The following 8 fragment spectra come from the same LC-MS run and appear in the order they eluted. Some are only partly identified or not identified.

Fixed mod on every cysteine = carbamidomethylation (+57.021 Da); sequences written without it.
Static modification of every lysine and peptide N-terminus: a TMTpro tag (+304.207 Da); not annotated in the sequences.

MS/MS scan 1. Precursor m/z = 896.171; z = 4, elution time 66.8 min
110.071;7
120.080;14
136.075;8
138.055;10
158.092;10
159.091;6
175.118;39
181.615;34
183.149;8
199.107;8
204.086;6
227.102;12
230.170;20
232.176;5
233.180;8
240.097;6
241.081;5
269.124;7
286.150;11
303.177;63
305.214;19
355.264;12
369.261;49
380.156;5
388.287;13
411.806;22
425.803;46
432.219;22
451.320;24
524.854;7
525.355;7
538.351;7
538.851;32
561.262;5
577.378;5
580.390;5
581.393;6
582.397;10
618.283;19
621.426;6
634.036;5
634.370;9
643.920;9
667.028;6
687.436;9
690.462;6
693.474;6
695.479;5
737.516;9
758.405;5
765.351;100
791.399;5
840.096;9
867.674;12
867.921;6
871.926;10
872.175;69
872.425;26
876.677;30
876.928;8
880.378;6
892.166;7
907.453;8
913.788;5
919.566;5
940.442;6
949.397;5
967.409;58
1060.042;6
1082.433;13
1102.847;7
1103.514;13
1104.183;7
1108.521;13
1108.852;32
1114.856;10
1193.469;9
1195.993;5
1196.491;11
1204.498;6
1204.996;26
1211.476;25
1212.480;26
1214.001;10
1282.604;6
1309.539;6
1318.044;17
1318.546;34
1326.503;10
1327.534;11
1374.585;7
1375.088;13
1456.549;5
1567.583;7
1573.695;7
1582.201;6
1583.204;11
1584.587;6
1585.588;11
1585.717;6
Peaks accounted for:
120.080	immonium F
158.092	y1-NH3
159.091	immonium W
175.118	y1
199.107	PE-CO internal
227.102	PE internal
286.150	y2-NH3
303.177	y2
305.214	tag ion
369.261	b1^2+
425.803	b2^2+
432.219	y3
538.851	b4^2+
561.262	y4
618.283	y5
643.920	b6^2+
687.436	b7^2+
737.516	b1
765.351	y6
872.425	b16^3+
880.378	y7
949.397	y8-H2O
967.409	y8
1082.433	y9
1193.469	y10-H2O
1204.498	y20-H3PO4^2+
1211.476	y10
1212.480	y10 isotope
1326.503	y11
1584.587	y13
1585.588	y13 isotope
Shortlist: {"KLPEPLSWRS(+79.97)DEEDEDSDFGEEQR": "strong, 85%", "KLPEPLS(+79.97)WRSDEEDEDSDFGEEQR": "very weak, 15%"}
Too few site-determining ions to place the modification firmly.
Explained intensity: 48% | Protein: Glycerol-3-phosphate acyltransferase 1, mitochondrial (GPAM, Q9HCL2) | Protein positions: 679-702

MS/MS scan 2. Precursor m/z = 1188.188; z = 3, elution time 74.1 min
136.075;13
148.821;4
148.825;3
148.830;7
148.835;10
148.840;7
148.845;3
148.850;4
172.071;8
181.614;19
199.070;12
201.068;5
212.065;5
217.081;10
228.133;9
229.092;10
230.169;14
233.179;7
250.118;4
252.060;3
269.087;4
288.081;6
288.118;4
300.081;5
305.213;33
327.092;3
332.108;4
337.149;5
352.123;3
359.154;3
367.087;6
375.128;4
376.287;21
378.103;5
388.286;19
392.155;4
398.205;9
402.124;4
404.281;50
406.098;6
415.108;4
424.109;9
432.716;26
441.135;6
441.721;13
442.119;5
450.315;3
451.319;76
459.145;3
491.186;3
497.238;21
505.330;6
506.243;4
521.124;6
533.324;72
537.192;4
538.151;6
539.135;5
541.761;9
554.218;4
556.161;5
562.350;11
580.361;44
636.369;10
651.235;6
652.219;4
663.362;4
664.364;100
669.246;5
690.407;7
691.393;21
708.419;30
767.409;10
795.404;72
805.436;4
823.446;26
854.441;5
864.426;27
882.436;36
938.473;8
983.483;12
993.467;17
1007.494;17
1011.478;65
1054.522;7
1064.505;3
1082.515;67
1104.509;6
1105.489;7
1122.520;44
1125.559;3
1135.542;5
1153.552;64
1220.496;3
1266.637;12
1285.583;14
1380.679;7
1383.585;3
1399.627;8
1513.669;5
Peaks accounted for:
136.075	immonium Y
172.071	NG internal
199.070	SE-H2O internal
217.081	SE internal
228.133	LN internal
229.092	NN internal
288.081	GDD internal
288.118	SEA internal
305.213	tag ion
359.154	SEAA internal
376.287	a1
392.155	NNY internal
402.124	NGDD internal
404.281	b1
451.319	y1
505.330	a2
533.324	b2
562.350	y2-H2O
580.361	y2
636.369	a3
664.364	b3
690.407	y3-H2O
691.393	y3-NH3
708.419	y3
767.409	a4
795.404	b4
805.436	y4-H2O
823.446	y4
854.441	a5
864.426	b5-H2O
882.436	b5
938.473	y5
983.483	a6
993.467	b6-H2O
1007.494	y6-H3PO4
1011.478	b6
1054.522	a7
1064.505	b7-H2O
1082.515	b7
1122.520	y7-H3PO4
1125.559	a8
1135.542	b8-H2O
1153.552	b8
1220.496	y7
1266.637	b9
1285.583	y8-H3PO4
1380.679	b10
1399.627	y9-H3PO4
1513.669	y10-H3PO4
Shortlist: {"VEMMSEAALNGNGDDLNNYDS(+79.97)DDQEK": "very strong, 99%"}
Explained intensity: 76% | Protein: CAP-Gly domain-containing linker protein 1 (CLIP1, P30622) | Protein positions: 1344-1369

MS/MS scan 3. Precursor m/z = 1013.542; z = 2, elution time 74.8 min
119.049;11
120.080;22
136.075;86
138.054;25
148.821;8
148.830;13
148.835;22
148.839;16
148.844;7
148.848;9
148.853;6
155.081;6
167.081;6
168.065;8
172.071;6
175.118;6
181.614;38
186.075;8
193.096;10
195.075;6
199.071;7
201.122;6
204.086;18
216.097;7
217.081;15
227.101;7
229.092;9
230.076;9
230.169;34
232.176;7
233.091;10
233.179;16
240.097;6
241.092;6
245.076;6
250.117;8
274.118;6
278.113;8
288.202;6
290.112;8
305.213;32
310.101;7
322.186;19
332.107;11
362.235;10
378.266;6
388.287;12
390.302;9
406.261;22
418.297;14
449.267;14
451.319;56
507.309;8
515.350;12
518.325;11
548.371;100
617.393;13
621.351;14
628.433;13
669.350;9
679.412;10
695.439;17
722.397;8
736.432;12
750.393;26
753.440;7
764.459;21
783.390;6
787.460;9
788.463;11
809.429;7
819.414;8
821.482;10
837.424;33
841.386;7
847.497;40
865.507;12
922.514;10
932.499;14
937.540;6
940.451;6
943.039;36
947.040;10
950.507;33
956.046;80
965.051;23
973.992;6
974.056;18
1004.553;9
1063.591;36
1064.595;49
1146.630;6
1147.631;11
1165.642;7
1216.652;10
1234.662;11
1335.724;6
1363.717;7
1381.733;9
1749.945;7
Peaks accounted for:
120.080	immonium F
305.213	tag ion
378.266	a1
406.261	b1
451.319	y1
507.309	b2
548.371	y2
621.351	b3
695.439	y3
722.397	a4
750.393	b4
764.459	y4-H3PO4
809.429	a5
819.414	b5-H2O
837.424	b5
865.507	y5-H3PO4
922.514	a6
932.499	b6-H2O
950.507	b6
1063.591	b7
1146.630	b8-H2O
Shortlist: {"TTNESLLTS(+79.97)FPK": "strong, 95%"}
Explained intensity: 31% | Protein: RB1-inducible coiled-coil protein 1 (RB1CC1, Q8TDY2) | Protein positions: 249-260

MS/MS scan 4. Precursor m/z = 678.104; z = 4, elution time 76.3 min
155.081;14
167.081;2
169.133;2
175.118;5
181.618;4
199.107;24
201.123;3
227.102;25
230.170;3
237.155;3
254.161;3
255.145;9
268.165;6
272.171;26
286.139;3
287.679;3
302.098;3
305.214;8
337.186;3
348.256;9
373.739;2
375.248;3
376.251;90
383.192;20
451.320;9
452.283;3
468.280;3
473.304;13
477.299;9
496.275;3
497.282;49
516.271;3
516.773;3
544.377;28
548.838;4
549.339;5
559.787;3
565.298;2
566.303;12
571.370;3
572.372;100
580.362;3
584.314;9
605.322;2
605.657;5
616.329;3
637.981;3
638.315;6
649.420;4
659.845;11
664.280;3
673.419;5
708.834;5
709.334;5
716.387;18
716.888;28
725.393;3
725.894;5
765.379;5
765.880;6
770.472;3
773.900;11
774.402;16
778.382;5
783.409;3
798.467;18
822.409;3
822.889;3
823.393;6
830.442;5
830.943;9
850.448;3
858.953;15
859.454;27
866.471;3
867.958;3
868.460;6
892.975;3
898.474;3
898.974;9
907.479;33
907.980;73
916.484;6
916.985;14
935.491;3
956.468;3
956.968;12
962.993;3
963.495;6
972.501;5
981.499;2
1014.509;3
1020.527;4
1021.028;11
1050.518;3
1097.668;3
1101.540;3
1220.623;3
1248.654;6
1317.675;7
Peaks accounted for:
155.081	PG internal
175.118	y1
199.107	PE-CO internal
201.123	LS internal
227.102	PE internal
254.161	y2-H2O
255.145	y2-NH3
268.165	PGL internal
272.171	y2
286.139	GLD internal
305.214	tag ion
348.256	a1
376.251	b1
383.192	PGLD internal
473.304	b2
496.275	PGLDL internal
497.282	y4
516.271	y9-H3PO4^2+
516.773	y9-H3PO4^2+ isotope
544.377	a3
559.787	y10-H3PO4^2+
566.303	y5-H3PO4
572.372	b3
616.329	y11-H3PO4^2+
637.981	y17^3+
638.315	y17^3+ isotope
659.845	y12-H3PO4^2+
664.280	y5
708.834	y12^2+
709.334	y12^2+ isotope
716.387	y13-H3PO4^2+
716.888	y13-H3PO4^2+ isotope
765.379	y13^2+
765.880	y13^2+ isotope
770.472	a5
773.900	y14-H3PO4^2+
774.402	y14-H3PO4^2+ isotope
778.382	y7-H3PO4
798.467	b5
822.889	y14^2+
823.393	y14^2+ isotope
830.442	y15-H3PO4^2+
830.943	y15-H3PO4^2+ isotope
858.953	y16-H3PO4^2+
859.454	y16-H3PO4^2+ isotope
907.479	y17-H3PO4^2+
956.468	y17^2+
1020.527	y19-H3PO4^2+
Shortlist: {"APVPEPGLDLSLSPRPDS(+79.97)PQPR": "very strong, 99%"}
Explained intensity: 70% | Protein: Protein phosphatase 1 regulatory subunit 35 (PPP1R35, Q8TAP8) | Protein positions: 35-56

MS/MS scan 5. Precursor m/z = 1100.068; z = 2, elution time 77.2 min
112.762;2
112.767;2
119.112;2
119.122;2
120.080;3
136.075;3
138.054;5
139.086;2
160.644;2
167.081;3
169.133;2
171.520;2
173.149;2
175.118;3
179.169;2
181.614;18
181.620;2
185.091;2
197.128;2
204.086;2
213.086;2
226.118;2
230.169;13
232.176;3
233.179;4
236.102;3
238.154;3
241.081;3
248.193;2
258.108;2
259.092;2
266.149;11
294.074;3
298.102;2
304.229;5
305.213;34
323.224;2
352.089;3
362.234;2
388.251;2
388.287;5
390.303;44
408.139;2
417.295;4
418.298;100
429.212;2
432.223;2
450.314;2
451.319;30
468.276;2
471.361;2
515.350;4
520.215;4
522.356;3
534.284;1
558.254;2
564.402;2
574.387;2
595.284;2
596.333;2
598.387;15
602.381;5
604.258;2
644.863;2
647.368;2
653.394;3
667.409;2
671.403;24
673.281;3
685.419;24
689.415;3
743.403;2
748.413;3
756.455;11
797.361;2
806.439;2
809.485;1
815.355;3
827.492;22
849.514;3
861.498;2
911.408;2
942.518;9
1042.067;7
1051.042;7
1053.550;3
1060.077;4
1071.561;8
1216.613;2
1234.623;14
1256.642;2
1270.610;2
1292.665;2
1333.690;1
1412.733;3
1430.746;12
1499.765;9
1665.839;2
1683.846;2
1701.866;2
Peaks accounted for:
120.080	immonium F
136.075	immonium Y
167.081	PS-H2O internal
169.133	PV-CO internal
185.091	PS internal
197.128	PV internal
258.108	DAA internal
305.213	tag ion
352.089	PSS(+79.97) internal
390.303	a1
408.139	YED internal
418.298	b1
451.319	y1
515.350	b2
574.387	a3
598.387	y2
602.381	b3
604.258	PVYED internal
667.409	y3-H2O
671.403	b4-H3PO4
685.419	y3
756.455	y4
809.485	y5-H2O
827.492	y5
942.518	y6
1053.550	y7-H2O
1071.561	y7
1216.613	y8-H2O
1234.623	y8
1333.690	y9
1412.733	y10-H2O
1430.746	y10
1499.765	y11-H3PO4
1683.846	y13-H3PO4
Shortlist: {"LPSS(+79.97)PVYEDAASFK": "very strong, 99%"}
Explained intensity: 67% | Protein: Src substrate cortactin (CTTN, Q14247) | Protein positions: 415-428

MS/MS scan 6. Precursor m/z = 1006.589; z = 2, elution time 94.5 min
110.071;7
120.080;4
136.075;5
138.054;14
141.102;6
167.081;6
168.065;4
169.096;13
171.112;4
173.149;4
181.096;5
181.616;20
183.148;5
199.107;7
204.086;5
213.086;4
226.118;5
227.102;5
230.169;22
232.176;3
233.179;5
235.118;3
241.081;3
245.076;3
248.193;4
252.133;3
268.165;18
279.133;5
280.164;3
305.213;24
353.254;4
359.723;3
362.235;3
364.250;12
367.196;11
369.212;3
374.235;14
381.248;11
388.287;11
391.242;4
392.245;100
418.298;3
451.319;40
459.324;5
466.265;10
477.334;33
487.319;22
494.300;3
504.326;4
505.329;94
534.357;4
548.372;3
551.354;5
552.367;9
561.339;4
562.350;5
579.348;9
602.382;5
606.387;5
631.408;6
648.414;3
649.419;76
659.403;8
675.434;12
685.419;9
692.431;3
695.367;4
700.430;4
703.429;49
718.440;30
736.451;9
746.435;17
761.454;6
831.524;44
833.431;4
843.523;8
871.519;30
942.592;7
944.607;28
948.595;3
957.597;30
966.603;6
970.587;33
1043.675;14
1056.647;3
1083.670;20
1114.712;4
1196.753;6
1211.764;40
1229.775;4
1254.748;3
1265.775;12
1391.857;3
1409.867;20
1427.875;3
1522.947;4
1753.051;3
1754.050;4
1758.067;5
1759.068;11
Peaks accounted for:
141.102	PA-CO internal
169.096	PA internal
171.112	AV internal
181.096	PT-H2O internal
199.107	PT internal
268.165	PAV internal
305.213	tag ion
364.250	a1
367.196	PTPA internal
369.212	TPAV internal
381.248	PAVL internal
392.245	b1
451.319	y1
466.265	PTPAV internal
477.334	a2
487.319	b2-H2O
505.329	b2
534.357	y2-H2O
552.367	y2
579.348	PTPAVL internal
602.382	b3
606.387	y9-H3PO4^2+
631.408	y3-H2O
649.419	y3
675.434	a4
685.419	b4-H2O
703.429	b4
718.440	y4-H3PO4
831.524	y5-H3PO4
843.523	a6
871.519	b6
942.592	a7
944.607	y6-H3PO4
957.597	precursor-H3PO4^2+
970.587	b7
1043.675	y7-H3PO4
1083.670	b8
1114.712	y8-H3PO4
1196.753	b9
1211.764	y9-H3PO4
1265.775	b10-H3PO4
1409.867	y11-H3PO4
1522.947	y12-H3PO4
Shortlist: {"SLPTPAVLLS(+79.97)PTK": "very strong, 99%"}
Explained intensity: 75% | Protein: Palladin (PALLD, Q8WX93) | Protein positions: 632-644

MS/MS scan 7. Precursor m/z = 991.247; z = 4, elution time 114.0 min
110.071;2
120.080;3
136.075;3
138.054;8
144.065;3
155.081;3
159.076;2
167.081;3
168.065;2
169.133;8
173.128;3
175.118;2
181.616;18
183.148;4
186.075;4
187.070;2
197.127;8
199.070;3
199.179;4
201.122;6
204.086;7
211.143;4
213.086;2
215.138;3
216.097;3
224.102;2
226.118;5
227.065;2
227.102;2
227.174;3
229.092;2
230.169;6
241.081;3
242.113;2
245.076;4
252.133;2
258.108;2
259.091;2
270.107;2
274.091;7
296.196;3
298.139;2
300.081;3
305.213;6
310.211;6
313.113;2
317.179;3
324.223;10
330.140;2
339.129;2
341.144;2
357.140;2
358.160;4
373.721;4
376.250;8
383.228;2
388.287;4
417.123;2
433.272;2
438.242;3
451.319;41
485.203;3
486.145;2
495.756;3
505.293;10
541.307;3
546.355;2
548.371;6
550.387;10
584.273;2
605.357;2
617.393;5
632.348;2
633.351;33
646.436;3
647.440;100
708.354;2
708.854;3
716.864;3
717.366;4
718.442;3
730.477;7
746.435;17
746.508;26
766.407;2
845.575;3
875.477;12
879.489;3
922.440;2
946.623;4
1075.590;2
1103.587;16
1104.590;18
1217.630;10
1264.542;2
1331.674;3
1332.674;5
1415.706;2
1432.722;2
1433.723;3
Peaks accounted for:
159.076	TG internal
169.133	VP-CO internal
173.128	TV-CO internal
187.070	EG internal
197.127	VP internal
199.179	LL-CO internal
201.122	TV internal
215.138	IT internal
216.097	NT internal
227.065	ED-H2O internal
227.174	LL internal
229.092	NN internal
241.081	EE-H2O internal
245.076	ED internal
258.108	EQ internal
259.091	EE internal
296.196	VVP internal
305.213	tag ion
324.223	y3^2+
330.140	NNT internal
358.160	IED internal
376.250	b1
417.123	EGDD internal
451.319	y1
505.293	b2
550.387	y2
605.357	a3
633.351	b3
647.440	y3
718.442	a4
746.435	b4
746.508	y4
845.575	y5
875.477	b5
946.623	y6
1075.590	a7
1103.587	b7
1104.590	b7 isotope
1217.630	b8
1331.674	b9
1332.674	b9 isotope
1415.706	b10-NH3
1432.722	b10
1433.723	b10 isotope
Shortlist: {"AEQIEDINNTGTESASEEGDDS(+79.97)LLITVVPVK": "very weak, 30%", "AEQIEDINNTGTESAS(+79.97)EEGDDSLLITVVPVK": "very weak, 25%", "AEQIEDINNTGTES(+79.97)ASEEGDDSLLITVVPVK": "very weak, 25%", "AEQIEDINNTGT(+79.97)ESASEEGDDSLLITVVPVK": "very weak, 15%"}
Too few site-determining ions to place the modification firmly.
Protein: Nexilin (NEXN, Q0ZGT2) | Protein positions: 147-177

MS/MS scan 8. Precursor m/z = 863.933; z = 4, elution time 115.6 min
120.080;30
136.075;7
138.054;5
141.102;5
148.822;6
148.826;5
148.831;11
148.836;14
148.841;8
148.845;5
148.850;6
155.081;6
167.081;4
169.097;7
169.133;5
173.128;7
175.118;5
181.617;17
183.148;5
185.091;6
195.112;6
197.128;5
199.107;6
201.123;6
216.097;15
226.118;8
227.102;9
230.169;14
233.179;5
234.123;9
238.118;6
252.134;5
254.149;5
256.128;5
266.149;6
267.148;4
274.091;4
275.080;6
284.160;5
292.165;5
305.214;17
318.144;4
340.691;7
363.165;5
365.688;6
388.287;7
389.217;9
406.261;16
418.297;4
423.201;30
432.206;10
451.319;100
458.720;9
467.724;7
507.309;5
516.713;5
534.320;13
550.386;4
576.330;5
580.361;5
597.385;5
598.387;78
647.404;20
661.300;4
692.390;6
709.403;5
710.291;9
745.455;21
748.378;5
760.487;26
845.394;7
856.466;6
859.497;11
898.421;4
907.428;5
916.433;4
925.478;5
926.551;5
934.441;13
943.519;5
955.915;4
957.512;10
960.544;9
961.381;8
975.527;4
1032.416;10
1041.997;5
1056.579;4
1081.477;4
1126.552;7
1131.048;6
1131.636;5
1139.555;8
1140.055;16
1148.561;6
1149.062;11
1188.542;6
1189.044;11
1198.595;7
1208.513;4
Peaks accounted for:
120.080	immonium F
305.214	tag ion
363.165	TNF internal
406.261	b1
451.319	y1
507.309	b2
576.330	b3-H3PO4
598.387	y2
745.455	y3
748.378	b5-H3PO4
859.497	y4
934.441	b7-H3PO4
943.519	y5-NH3
955.915	b14^2+
960.544	y5
961.381	b6
1032.416	b7
1081.477	b17-H2O^2+
1148.561	b19-H3PO4^2+
1149.062	b19-H3PO4^2+ isotope
1188.542	b19-H2O^2+
1189.044	b19-NH3^2+
1208.513	b9-H3PO4
Shortlist: {"TTS(+79.97)GDDACNLTSFRPATLTVTNFFK": "strong, 95%"}
Explained intensity: 41% | Protein: Dedicator of cytokinesis protein 7 (DOCK7, Q96N67) | Protein positions: 450-474

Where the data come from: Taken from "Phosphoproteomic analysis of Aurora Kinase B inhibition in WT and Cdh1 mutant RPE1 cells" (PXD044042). Species sampled: Homo sapiens. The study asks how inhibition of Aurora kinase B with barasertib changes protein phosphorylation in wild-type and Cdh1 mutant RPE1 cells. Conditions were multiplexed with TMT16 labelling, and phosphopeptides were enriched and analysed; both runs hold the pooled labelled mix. Proteolysis was carried out with trypsin. Instrument: Orbitrap Eclipse (fragmentation by HCD).